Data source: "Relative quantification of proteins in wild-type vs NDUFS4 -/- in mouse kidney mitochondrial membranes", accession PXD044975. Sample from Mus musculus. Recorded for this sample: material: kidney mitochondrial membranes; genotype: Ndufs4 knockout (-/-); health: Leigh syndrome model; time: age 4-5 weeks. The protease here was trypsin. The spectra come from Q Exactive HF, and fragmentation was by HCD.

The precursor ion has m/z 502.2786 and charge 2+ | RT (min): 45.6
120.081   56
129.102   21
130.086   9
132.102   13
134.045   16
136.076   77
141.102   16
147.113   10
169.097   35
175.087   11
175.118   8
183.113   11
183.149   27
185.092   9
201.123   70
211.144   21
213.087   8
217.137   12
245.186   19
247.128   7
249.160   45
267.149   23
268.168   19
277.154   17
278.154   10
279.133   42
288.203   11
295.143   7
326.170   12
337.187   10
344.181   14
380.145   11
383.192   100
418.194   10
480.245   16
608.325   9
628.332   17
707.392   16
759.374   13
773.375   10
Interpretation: SKSDPIMLL (75%)
Measured neutral mass: 1002.543 Da
Peak identities:
y1+: 132.10
y2+: 245.19
b4+: 418.19
b6+: 628.33
b7+: 759.37